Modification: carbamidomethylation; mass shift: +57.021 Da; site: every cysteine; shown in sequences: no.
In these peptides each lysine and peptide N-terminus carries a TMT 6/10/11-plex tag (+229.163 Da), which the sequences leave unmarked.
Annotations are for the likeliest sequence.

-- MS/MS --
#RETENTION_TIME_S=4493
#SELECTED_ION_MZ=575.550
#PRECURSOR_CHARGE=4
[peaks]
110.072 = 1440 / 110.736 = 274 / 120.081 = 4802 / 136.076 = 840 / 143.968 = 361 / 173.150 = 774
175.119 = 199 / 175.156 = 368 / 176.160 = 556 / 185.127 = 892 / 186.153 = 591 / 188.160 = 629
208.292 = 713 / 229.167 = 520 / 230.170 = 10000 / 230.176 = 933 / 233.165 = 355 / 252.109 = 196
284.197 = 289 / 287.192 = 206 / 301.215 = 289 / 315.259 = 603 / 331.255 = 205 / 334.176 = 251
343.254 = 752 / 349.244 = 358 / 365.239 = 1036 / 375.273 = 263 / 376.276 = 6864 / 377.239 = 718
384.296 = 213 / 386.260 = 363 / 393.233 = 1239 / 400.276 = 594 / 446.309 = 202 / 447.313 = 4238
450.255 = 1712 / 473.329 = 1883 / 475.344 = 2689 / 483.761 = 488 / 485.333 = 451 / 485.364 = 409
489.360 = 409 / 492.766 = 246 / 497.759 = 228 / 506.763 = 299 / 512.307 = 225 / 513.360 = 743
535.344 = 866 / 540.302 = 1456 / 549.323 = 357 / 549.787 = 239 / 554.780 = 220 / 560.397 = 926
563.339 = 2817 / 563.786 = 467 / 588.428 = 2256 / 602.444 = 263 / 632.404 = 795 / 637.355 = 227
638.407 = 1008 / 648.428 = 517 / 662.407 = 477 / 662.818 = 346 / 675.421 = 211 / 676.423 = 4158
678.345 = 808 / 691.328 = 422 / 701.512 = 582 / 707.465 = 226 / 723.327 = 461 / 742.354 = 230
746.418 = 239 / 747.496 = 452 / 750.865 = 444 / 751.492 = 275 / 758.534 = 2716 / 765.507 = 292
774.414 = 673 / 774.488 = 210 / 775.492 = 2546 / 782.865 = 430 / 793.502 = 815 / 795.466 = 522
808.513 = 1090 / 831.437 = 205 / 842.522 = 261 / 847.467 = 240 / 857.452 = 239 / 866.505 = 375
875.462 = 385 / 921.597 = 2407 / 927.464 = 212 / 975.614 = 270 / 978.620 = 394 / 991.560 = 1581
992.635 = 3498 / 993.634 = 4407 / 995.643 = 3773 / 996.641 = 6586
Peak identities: 376.28 (y1), 447.31 (y2), 560.40 (y3), 707.47 (y4), 377.24 (b1), 540.30 (b2), 637.36 (b3), 774.41 (b4), 875.46 (b5), 506.76 (b6++), 563.79 (b7++), 723.33 (b10++), 857.45 (b5-H2O), 497.76 (b6-H2O++), 554.78 (b7-H2O++), 349.24 (a1), 512.31 (a2), 746.42 (a4), 847.47 (a5), 110.07 (imm(H)), 120.08 (imm(F)), 136.08 (imm(Y)), 230.17 (cleaved tag)
Top candidate: FYPHTHNM(ox)DGFFIAK
Est. probability: 99%
Modified residues: oxidation on M8
Molecular formula: C103[13C]8H157N23[15N]2O26S
Calculated mass: 2298.1661 Da
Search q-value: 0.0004
Protein's organism: Homo sapiens
Observed mass: 2298.171 Da

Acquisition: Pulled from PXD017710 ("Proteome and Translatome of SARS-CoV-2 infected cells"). The sample originates from Homo sapiens. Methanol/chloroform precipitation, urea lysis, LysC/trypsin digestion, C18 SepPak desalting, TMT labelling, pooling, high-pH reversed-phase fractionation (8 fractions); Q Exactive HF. Sample details: run type: fraction series; material: cells; fraction: 7. Enzyme used for proteolysis: trypsin. Fragmentation was carried out by HCD, with Q Exactive HF as the instrument.